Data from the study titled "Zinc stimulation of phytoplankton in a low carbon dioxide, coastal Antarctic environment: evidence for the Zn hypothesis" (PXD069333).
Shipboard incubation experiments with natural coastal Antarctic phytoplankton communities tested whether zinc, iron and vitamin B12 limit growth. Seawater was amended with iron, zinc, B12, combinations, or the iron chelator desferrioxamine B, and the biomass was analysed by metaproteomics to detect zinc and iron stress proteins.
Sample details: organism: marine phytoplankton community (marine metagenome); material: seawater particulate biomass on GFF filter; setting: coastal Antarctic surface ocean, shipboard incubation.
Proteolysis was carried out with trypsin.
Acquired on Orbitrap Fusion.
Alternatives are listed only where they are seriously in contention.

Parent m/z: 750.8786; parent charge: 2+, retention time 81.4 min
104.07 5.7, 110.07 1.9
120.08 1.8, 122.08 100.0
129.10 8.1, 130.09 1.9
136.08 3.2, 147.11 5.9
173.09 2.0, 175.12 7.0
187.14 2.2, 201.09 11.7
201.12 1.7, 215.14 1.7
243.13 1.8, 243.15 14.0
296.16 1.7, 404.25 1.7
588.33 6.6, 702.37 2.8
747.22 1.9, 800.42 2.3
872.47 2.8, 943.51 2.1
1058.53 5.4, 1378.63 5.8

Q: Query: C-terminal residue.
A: Lysine (K)

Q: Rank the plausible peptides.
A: EALEDAGLNPSGTVK 99%

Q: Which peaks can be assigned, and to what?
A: 147.11 y1, 404.25 y4, 588.33 y6, 702.37 y7, 872.47 y9, 943.51 y10, 1058.53 y11, 201.09 b2, 129.10 y1-H2O, 130.09 y1-NH3, 296.16 b3-H2O, 173.09 a2

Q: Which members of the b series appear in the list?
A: b2.

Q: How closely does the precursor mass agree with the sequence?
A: Referenced to the computed m/z of 750.8807, the error is -2.7 ppm.

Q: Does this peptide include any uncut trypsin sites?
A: No site was missed.

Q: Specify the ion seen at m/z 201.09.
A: m/z 201.09 corresponds to b2, i.e. the first 2 residues (EA), charge 1+.